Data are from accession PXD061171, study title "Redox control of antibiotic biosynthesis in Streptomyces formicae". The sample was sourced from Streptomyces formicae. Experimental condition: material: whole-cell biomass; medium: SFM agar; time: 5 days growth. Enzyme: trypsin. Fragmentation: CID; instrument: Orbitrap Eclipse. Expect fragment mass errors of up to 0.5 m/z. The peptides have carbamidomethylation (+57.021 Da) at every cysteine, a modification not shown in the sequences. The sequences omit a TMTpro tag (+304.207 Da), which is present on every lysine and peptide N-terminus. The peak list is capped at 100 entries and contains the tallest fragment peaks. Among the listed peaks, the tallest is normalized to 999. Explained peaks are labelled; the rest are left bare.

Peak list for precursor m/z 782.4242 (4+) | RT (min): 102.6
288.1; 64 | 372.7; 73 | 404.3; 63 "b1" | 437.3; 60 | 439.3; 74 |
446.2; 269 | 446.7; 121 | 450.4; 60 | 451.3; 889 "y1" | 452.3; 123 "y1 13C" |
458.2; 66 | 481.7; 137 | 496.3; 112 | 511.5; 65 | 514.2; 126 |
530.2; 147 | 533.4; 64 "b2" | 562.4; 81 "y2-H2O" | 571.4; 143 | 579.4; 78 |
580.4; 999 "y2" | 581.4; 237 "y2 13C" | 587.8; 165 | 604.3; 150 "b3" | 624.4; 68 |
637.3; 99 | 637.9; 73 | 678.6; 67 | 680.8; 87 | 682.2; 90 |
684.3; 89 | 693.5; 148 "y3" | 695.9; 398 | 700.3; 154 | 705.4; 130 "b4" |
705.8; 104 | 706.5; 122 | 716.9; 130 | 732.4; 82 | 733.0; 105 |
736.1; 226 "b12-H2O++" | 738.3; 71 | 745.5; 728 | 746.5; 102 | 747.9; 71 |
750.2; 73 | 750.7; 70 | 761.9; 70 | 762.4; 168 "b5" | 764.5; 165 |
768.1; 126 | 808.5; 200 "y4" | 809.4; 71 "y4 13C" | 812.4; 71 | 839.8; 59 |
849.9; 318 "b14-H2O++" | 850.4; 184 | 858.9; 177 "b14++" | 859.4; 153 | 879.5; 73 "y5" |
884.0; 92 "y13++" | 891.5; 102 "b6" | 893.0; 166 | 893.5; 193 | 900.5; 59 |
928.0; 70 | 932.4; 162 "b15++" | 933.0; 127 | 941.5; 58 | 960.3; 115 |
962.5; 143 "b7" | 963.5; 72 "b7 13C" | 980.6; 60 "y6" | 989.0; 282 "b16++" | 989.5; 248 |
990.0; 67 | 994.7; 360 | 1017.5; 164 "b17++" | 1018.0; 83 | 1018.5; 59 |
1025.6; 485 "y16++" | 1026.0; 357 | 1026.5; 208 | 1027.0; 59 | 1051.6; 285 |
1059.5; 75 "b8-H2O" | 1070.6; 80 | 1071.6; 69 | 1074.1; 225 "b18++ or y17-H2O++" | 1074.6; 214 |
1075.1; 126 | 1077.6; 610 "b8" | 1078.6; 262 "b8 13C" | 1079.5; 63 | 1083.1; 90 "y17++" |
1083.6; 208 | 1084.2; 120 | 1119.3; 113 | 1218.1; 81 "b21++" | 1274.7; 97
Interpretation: VEATGEADPVSQDIFIGITADLEK - 99%
Chemical formula: C126[13C]14H226N28[15N]4O47
Theoretical neutral mass: 3125.6629 Da
Precursor error: +1.5 ppm
Matched intensity: 44%
Backbone bonds with an ion: 19 of 23
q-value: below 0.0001
Order not shown by the fragments: P9-S11, Q12-I14